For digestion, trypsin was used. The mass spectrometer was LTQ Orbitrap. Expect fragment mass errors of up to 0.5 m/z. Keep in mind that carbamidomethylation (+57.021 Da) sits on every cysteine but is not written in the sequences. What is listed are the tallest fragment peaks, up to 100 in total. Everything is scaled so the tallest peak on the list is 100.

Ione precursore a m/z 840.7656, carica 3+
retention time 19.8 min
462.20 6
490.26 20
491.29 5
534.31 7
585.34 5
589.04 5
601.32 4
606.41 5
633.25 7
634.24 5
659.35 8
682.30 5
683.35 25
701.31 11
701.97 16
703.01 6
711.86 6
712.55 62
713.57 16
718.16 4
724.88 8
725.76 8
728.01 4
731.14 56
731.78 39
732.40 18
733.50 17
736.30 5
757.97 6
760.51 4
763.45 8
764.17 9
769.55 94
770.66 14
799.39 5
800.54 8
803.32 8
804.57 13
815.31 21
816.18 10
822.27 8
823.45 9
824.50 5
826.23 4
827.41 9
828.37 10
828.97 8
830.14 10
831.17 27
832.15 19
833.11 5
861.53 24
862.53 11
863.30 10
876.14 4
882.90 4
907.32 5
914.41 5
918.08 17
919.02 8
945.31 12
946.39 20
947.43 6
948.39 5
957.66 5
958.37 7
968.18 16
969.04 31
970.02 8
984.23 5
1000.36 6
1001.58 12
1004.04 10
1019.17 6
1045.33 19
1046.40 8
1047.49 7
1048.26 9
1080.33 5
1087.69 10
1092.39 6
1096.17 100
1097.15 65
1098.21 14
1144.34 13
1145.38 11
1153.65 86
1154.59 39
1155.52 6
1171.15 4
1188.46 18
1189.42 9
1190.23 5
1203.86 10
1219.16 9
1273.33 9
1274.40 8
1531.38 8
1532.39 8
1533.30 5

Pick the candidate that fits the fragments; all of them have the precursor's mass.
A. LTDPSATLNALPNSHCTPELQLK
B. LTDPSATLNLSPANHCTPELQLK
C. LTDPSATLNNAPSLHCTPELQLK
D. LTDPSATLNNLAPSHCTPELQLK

LTDPSATLNALPNSHCTPELQLK (A).

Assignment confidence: 99%
Peak identities: 1096.17: y20 2+, 1153.65: y21 2+, 712.55: y12 2+, 731.14: y20 3+, 861.53: y15 2+, 946.39: b18 2+, 918.08: y16 2+, 804.57: y14 2+, 1001.58: b19-H2O 2+, 1004.04: y18 2+, 828.37: y7, 799.39: b8, 585.34: b6